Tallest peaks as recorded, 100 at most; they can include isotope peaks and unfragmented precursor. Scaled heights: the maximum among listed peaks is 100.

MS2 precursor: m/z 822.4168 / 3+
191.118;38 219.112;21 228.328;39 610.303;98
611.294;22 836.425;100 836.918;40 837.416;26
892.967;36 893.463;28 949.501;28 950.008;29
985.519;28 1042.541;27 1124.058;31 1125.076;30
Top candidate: AFYDALLASAGFRPLFDHPSGGR
Confidence in the match: probable
Molecular formula: C114H165N31O31 | Mass error: -0.1 ppm | Backbone bonds with an ion: 6 of 22 | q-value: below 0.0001 | Protein: Glyoxalase family protein (CCNA_00157, A0A0H3C5B2) | Location: 19-41 | Residues the ladder does not order: A1-F2, D4-A5, A8-D17, H18-R23
Fragment matches: a2 at 191.118; b2 at 219.112; y6 at 610.303; y16^2 at 836.425; y17^2 at 892.967; y17^2+i at 893.463; y18^2 at 949.501; y18^2+i at 950.008; y20^2 at 1042.541; y21^2 at 1124.058

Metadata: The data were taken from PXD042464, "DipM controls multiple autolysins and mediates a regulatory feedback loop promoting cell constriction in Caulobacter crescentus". Organism of origin: Caulobacter vibrioides. Recorded for this sample: strain: NA1000 derivative; material: cells; extract: anti-FLAG co-immunoprecipitation after formaldehyde crosslinking. Digestion enzyme: trypsin. MS2 spectra: HCD, acquired on Q Exactive Plus.